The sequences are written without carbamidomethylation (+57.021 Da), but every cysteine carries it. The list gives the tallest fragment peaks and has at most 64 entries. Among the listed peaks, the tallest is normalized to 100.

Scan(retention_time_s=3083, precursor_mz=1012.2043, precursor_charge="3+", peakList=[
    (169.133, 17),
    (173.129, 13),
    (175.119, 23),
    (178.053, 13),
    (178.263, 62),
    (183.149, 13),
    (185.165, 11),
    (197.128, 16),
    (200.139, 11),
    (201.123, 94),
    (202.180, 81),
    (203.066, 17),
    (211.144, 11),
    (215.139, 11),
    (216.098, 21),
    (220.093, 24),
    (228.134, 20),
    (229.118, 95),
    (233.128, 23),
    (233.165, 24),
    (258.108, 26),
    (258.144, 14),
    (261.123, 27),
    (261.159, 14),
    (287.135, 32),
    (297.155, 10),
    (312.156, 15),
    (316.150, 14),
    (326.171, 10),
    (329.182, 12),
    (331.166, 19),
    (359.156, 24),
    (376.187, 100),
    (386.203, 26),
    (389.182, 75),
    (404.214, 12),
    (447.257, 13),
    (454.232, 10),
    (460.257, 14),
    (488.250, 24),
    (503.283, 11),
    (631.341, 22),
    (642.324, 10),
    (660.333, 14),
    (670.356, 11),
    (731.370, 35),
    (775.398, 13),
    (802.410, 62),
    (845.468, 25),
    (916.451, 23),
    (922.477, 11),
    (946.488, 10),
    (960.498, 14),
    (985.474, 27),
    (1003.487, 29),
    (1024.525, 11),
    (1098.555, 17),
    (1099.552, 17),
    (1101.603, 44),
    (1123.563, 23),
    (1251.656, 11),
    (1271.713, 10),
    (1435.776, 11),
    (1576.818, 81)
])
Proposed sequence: DLFISQAVLTGEALPVEKYDTLGAVQEK (90%)
Modified residues: none
Formula: C137H220N32O45
Precursor error: +0.0 ppm
Share of listed intensity explained: 41%
Backbone bonds with an ion: 12 of 27
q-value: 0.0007
Neutral mass: 3033.591 Da
Order not fixed by the main ion series: D1-L2, I4-A7, V8-L9, T10-L14, P15-E17, T21-L22, G23-A24, Q26-K28
Peak assignments:
201.123 → a2+
228.134 → internal GAV
229.118 → b2+
258.108 → internal GEA
258.144 → y2-H2O+
287.135 → internal SQA
326.171 → internal PVE
329.182 → internal ISQ
359.156 → internal TGEA
376.187 → b3+
386.203 → y3-H2O+
404.214 → y3+
503.283 → y4+
631.341 → y6+
775.398 → b7+
845.468 → y8+
960.498 → y9+
1024.525 → y19++
1123.563 → y10+
1251.656 → y11+
1576.818 → y14+

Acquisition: Enzyme: trypsin. Spectra were recorded on Orbitrap Fusion Lumos using HCD fragmentation.